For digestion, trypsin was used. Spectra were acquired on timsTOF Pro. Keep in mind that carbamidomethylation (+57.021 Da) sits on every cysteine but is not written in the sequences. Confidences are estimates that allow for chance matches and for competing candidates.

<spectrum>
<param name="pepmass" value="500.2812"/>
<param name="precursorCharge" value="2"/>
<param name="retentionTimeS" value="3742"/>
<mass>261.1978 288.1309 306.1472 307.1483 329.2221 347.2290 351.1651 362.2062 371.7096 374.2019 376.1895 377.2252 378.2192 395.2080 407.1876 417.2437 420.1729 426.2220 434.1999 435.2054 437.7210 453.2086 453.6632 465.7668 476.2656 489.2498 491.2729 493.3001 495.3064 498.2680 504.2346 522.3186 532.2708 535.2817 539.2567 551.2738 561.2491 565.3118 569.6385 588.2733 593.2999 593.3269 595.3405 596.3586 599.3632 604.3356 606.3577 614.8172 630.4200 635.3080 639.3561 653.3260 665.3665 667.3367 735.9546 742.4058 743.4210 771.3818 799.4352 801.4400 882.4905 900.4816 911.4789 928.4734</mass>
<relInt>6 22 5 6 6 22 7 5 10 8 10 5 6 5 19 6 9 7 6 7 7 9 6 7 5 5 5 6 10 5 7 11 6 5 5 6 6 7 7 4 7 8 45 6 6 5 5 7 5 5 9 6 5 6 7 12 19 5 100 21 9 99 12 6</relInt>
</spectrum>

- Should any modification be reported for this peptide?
  Negative.

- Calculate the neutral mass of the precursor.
  998.548 Da, which is the difference m/z − 1.00728 multiplied by 2.

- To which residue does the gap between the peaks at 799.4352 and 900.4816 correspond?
  The spacing comes out at 101.0464. That corresponds to threonine (T), residue mass 101.0477.

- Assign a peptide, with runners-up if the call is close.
  1. VTGFTFLSK: 0.99

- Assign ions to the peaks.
    329.2221 y3-18
  347.2290 y3
  362.2062 int TFL
  371.7096 y6(2+)
  453.2086 int GFTF
  491.2729 precursor-18(2+)
  595.3405 y5
  635.3080 b6-18
  653.3260 b6
  742.4058 y6
  799.4352 y7
  900.4816 y8

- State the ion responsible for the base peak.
  Identity of m/z 799.4352: y7 - the last 7 residues (GFTFLSK), charge 1+.

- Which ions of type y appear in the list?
  y3, y5, y6, y7 and y8.

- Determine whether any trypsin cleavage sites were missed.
  Zero.